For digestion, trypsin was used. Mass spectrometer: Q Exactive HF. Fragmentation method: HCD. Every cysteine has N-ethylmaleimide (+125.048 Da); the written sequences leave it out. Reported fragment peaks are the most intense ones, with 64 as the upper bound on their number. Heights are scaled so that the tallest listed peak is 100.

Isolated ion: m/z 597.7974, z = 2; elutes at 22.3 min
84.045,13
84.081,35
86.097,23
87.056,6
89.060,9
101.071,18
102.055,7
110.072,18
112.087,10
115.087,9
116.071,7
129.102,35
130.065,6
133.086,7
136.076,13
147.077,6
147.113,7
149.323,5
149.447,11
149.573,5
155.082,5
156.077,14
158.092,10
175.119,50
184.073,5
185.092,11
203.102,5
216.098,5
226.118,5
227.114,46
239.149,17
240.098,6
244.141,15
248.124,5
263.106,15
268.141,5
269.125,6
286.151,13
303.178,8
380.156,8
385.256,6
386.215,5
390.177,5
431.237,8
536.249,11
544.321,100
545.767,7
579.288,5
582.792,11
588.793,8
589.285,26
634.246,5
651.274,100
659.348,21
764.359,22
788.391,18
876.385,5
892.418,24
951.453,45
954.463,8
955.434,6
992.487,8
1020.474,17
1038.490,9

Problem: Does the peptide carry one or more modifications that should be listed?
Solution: No modifications to list.

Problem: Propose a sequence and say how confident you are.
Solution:
* SRYEDIQQR, probability 99%

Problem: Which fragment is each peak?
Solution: 84.045 -> E-H2O immonium, 86.097 -> L/I immonium, 101.071 -> Q immonium, 102.055 -> E immonium, 112.087 -> R-NH3 immonium, 136.076 -> Y immonium, 158.092 -> y1-NH3, 175.119 -> y1, 227.114 -> b2-NH3, 244.141 -> b2, 286.151 -> y2-NH3, 303.178 -> y2, 390.177 -> b3-NH3, 431.237 -> y3, 536.249 -> b4, 544.321 -> y4, 545.767 -> y8-NH3++, 588.793 -> precursor-H2O++, 589.285 -> precursor-NH3++, 634.246 -> b5-NH3, 651.274 -> b5, 659.348 -> y5, 764.359 -> b6, 788.391 -> y6, 892.418 -> b7, 951.453 -> y7, 992.487 -> a8, 1020.474 -> b8

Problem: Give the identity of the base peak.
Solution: mz=544.321; ion=y4; description=the last 4 residues (IQQR), charge 1+